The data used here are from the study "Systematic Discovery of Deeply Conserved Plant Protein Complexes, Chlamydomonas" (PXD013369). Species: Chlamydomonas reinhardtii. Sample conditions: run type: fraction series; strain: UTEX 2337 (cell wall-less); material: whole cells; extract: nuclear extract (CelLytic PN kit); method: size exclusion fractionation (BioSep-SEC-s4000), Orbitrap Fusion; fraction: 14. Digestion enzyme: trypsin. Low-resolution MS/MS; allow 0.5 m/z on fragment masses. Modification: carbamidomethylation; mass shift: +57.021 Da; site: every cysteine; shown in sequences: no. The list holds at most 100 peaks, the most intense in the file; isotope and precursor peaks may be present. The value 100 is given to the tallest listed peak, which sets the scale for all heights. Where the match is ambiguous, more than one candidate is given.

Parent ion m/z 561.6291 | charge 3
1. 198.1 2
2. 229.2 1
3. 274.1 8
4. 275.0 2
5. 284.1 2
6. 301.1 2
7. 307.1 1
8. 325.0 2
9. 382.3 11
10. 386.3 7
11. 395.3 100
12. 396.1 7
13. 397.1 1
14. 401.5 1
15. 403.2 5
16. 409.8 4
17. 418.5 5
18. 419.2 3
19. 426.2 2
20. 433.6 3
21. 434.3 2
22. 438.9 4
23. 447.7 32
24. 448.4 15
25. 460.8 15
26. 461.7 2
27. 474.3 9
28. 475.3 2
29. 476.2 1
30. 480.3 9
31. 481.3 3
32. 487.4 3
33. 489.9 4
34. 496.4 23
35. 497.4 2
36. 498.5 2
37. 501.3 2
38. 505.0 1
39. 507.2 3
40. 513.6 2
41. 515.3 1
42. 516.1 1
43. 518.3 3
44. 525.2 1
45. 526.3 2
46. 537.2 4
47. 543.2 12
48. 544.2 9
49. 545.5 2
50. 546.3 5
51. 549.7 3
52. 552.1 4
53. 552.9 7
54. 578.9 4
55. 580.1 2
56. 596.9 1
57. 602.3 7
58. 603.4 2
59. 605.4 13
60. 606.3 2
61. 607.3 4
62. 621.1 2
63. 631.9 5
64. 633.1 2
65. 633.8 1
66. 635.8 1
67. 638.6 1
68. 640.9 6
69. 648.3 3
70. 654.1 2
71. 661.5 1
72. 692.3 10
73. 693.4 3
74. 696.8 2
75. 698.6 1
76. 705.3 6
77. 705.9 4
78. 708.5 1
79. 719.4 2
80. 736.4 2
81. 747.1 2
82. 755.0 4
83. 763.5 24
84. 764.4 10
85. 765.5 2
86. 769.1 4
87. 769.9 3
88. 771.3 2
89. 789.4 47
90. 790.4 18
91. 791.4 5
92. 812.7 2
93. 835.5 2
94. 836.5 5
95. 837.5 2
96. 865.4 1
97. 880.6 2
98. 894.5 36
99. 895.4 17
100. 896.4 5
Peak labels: 274.1: y2, 382.3: b7(2+), 395.3: y7(2+), 403.2: y3, 447.7: b8(2+), 460.8: y8(2+), 474.3: y4, 475.3: y4 M+1, 480.3: b4, 481.3: b4 M+1, 496.4: b9(2+), 518.3: y9(2+), 543.2: y5-18, 602.3: y11(2+), 605.4: b11(2+), 640.9: b12(2+), 648.3: b6, 692.3: y6, 693.4: y6 M+1, 763.5: b7, 764.4: b7 M+1, 789.4: y7, 790.4: y7 M+1, 894.5: b8, 895.4: b8 M+1
Likeliest peptide: RPLIPADMPMSAEVR
Conf.: 0.99
PTMs: none | Molecular formula: C72H123N21O21S2 | Monoisotopic mass: 1681.8644 Da | Mass error: +0.6 ppm | Share of listed intensity explained: 66% | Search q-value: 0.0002 | Residues whose order the peaks leave open: R1-I4, P5-A6, M10-S11, V14-R15